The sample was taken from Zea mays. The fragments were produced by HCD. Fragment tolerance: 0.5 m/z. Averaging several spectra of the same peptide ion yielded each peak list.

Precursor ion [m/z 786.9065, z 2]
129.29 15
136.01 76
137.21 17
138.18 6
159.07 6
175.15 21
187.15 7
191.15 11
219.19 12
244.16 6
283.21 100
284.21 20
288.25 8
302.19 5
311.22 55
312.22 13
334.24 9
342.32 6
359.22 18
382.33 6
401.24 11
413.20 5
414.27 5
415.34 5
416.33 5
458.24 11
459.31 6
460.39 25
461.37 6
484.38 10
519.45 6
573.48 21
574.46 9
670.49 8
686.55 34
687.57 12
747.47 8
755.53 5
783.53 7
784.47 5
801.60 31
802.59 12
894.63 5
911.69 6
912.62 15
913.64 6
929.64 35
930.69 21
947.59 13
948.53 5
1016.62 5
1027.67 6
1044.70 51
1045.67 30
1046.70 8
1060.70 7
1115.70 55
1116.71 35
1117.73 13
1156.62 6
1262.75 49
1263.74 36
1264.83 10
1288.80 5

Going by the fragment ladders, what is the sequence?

The 2+ precursor at m/z 786.9065 corresponds to a neutral mass of 1571.798 Da.

Starting from water plus a proton (19.018), the y series reads from the C-terminus:
y1 175.15: +156.13 = R
y2 288.25: +113.10 = L/I
y3 359.22: +70.97 = A
y4 460.39: +101.17 = T
y5 573.48: +113.09 = L/I
y6 686.55: +113.07 = L/I
y7 801.60: +115.05 = D
y8 929.64: +128.04 = K/Q
y9 1044.70: +115.06 = D
y10 1115.70: +71.00 = A
y11 1262.75: +147.05 = F
From the last y ion to the whole peptide (MH+): 310.06 = a gap that fits F + Y, or M(+15.99) + Y (order open)

The b ladder begins at 1.007 (a proton) and is read from the N-terminus:
b2 311.22: +310.21 = a gap that fits F + Y, or M(+15.99) + Y (order open)
b3 458.24: +147.02 = F

Combined: [310.21]FAD(K/Q)DLLTALR. These steps give only the mass of each gap. L is written for L/I.

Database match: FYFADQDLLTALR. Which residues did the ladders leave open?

310.21 Da is FY, whose residues add up to 310.132.
Total: 1571.798 Da calculated, 1571.798 Da from the precursor.

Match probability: 0.99
Ions assigned:
imm(Y): 136.01
y1: 175.15
a2: 283.21
y2: 288.25
b2: 311.22
y3-NH3: 342.32
y3: 359.22
y7²⁺: 401.24
b3: 458.24
y4: 460.39
y4 M+1: 461.37
y5: 573.48
y5 M+1: 574.46
y6: 686.55
y6 M+1: 687.57
b6-NH3: 755.53
y7-H2O: 783.53
y7: 801.60
y7 M+1: 802.59
y8-H2O: 911.69
y8-NH3: 912.62
y8-NH3 M+1: 913.64
y8: 929.64
y8 M+1: 930.69
y9-NH3: 1027.67
y9: 1044.70
y9 M+1: 1045.67
y10: 1115.70
y10 M+1: 1116.71
y11: 1262.75
y11 M+1: 1263.74